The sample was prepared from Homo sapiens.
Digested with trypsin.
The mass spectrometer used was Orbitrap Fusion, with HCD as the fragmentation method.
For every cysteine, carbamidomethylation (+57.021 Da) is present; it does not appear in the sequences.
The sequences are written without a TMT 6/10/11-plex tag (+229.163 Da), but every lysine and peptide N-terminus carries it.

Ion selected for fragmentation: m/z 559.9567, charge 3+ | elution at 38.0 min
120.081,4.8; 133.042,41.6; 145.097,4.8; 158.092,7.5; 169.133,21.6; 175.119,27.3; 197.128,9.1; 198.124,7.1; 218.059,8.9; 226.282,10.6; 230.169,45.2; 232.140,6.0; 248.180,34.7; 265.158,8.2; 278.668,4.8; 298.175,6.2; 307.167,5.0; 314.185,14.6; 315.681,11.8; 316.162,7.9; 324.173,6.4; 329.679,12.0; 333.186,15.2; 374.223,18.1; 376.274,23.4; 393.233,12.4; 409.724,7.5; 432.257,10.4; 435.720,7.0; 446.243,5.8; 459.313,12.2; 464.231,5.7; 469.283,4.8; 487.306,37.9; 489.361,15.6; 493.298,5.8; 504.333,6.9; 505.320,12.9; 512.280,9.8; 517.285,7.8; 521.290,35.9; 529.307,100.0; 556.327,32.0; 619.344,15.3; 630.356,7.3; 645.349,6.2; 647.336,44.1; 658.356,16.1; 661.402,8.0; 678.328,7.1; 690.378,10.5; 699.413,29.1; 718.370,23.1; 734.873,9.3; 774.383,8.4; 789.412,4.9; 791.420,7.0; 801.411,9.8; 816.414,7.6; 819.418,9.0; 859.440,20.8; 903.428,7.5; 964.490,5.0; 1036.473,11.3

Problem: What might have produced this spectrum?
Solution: GSLCATCGLPVTGR (confident)

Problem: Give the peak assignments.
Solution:
ion	m/z
imm C(cam)	133.04
y1-NH3	158.09
int PV-CO	169.13
y1	175.12
int PV	197.13
int CG	218.06
cleaved tag	230.17
y2	232.14
y5(2+)	265.16
int PVT	298.18
y3-NH3	316.16
y3	333.19
b2	374.22
y4	432.26
a3	459.31
b3	487.31
y5-NH3	512.28
y5	529.31
a4	619.34
b4	647.34
a5	690.38
y7	699.41
b5	718.37
b6-H2O	801.41
b6	819.42
y8	859.44
b8	1036.47

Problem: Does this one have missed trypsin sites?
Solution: Missed sites: 0.